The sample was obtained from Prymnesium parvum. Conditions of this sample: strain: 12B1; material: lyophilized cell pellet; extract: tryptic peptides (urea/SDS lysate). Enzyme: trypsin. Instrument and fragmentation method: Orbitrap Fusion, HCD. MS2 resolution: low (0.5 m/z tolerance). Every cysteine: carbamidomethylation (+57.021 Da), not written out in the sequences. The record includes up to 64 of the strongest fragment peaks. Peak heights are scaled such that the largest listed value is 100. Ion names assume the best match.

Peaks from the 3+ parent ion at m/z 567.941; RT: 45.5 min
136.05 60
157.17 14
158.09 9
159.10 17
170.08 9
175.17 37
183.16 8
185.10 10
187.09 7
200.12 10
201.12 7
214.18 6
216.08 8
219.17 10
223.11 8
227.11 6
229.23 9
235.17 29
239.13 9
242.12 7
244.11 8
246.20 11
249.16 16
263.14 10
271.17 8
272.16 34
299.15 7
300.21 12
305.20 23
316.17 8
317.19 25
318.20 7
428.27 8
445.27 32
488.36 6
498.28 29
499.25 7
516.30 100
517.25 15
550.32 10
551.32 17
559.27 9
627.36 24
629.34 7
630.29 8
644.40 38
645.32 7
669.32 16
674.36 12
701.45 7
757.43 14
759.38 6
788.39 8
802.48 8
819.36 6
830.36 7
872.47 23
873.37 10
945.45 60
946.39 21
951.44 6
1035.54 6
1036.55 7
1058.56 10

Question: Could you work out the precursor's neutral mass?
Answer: 1700.801 Da, where the mass equals 3 times (m/z − 1.00728).

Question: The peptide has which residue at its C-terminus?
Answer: R = arginine.

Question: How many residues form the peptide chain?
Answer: Number of residues: 15.

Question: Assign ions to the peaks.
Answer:
136.05 → immonium Y
157.17 → y1-H2O
159.10 → y3++
175.17 → y1
229.23 → y2-NH3
246.20 → y2
249.16 → a2
299.15 → y3-H2O
300.21 → y3-NH3
317.19 → y3
445.27 → y4
498.28 → y5-H2O or b4-NH3
516.30 → y5
517.25 → y5 13C
627.36 → y6-NH3 or b5-NH3
629.34 → b11++
644.40 → y6
645.32 → y6 13C
757.43 → y7
759.38 → b6
830.36 → b7
872.47 → y8
873.37 → y8 13C
945.45 → b8
946.39 → b8 13C
1058.56 → y10 or b9

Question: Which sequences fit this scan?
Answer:
  YLTHEDADLQAQAAR	99%

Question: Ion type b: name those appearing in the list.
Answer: b6, b7, b8 and b11.

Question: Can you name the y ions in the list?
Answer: y1, y2, y3, y4, y5, y6, y7 and y8.

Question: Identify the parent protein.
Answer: Vacuolar protein 8 (AB1Y20_008379, A0AB34ISZ0), residues 769 to 783.

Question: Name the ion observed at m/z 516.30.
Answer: m/z 516.30 corresponds to y5, i.e. the last 5 residues (AQAAR), charge 1+.